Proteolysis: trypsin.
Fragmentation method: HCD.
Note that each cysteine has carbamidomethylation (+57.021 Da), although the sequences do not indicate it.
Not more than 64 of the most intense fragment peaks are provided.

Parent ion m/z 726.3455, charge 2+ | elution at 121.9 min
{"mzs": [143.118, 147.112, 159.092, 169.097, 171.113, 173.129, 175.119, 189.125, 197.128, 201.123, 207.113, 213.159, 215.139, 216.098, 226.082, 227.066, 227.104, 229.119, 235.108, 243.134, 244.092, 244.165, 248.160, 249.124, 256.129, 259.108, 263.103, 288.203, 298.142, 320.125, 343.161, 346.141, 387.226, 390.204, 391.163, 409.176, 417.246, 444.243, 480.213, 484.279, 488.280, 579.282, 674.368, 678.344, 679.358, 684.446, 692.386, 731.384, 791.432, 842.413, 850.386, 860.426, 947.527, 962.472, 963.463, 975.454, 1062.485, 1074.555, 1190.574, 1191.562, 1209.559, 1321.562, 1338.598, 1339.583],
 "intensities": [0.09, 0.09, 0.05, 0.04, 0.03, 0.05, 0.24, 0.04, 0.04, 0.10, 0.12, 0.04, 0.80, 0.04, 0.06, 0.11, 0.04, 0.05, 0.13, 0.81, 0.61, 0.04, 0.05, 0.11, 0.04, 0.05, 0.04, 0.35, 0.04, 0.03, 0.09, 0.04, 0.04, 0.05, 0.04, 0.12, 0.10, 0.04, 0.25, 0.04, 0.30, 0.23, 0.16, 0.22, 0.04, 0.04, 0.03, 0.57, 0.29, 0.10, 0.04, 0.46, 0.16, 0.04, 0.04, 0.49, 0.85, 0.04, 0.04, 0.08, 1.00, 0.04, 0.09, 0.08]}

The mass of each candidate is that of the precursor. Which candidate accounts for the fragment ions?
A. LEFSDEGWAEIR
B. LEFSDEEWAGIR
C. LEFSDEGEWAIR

Best fit: A

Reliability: 0.99
Identified fragments:
m/z 175.119: y1
m/z 288.203: y2
m/z 417.246: y3
m/z 488.280: y4
m/z 674.368: y5
m/z 731.384: y6
m/z 860.426: y7
m/z 975.454: y8
m/z 1062.485: y9
m/z 1209.559: y10
m/z 1338.598: y11
m/z 243.134: b2
m/z 390.204: b3
m/z 842.413: y7-H2O
m/z 1321.562: y11-NH3
m/z 215.139: a2
m/z 207.113: internal FS-CO
m/z 235.108: internal FS
m/z 159.092: immonium W